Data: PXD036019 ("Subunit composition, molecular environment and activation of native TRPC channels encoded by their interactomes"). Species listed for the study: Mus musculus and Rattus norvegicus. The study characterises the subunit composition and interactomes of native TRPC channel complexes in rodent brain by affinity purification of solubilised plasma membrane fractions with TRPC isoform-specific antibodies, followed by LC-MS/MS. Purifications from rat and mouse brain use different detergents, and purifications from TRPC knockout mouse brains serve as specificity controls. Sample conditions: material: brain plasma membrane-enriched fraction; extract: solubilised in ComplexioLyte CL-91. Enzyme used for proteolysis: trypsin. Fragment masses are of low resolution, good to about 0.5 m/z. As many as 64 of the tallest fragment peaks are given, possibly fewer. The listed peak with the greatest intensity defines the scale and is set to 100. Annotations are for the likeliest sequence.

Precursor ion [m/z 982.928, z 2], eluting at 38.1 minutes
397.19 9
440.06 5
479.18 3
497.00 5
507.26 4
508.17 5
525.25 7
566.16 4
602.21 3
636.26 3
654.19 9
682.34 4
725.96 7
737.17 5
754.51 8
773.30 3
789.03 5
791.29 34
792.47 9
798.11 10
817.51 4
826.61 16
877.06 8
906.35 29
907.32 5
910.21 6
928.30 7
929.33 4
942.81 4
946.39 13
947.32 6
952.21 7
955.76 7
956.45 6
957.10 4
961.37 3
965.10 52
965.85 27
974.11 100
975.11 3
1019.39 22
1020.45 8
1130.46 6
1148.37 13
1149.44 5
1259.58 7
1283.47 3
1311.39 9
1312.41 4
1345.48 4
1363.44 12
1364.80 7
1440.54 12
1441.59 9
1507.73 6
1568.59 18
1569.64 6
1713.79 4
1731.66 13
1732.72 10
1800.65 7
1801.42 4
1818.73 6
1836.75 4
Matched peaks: 397.19 (y3+ +YSK) | 525.25 (y4+ +Q) | 654.19 (y5+ +E) | 791.29 (y6+ +H) | 906.35 (y7+ +D) | 1019.39 (y8+ +L) | 1148.37 (y9+ +E) | 1363.44 (y11+ +SQ) | 682.34 (y11++) | 725.96 (y12++ +S) | 1507.73 (y13+ +G) | 754.51 (y13++) | 798.11 (y14++ +S) | 826.61 (y15++ +G) | 877.06 (y16++ +T) | 602.21 (b7+) | 946.39 (b10+ +SQE) | 1311.39 (b13+ +LDH) | 1440.54 (b14+ +E) | 1568.59 (b15+ +Q) | 1731.66 (b16+ +Y) | 1818.73 (b17+ +S) | 507.26 (y4-H2O+) | 508.17 (y4-NH3+) | 636.26 (y5-H2O+) | 773.30 (y6-H2O+) | 1130.46 (y9-H2O+) | 1259.58 (y10-NH3+) | 1345.48 (y11-H2O+) | 1836.75 (y17-NH3+) | 440.06 (b5-H2O+) | 497.00 (b6-H2O+) | 928.30 (b10-H2O+) | 1800.65 (b17-H2O+) | 1283.47 (a13+) | 974.11 (precursor-H2O++) | 792.47 (y6+ 13C) | 907.32 (y7+ 13C) | 947.32 (b10+ 13C) | 1020.45 (y8+ 13C) | 1149.44 (y9+ 13C) | 1312.41 (b13+ 13C) | 1441.59 (b14+ 13C) | 1569.64 (b15+ 13C) | 1732.72 (b16+ 13C)
Ranked matches:
1. (pyro)-QTTGSGSSQELDHEQYSK (prob. 0.99)
Modified residues: cyclisation to pyroglutamate on the N-terminus
Monoisotopic mass: 1963.8395 Da
Matched intensity: 76%
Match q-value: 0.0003
Measured neutral mass: 1963.841 Da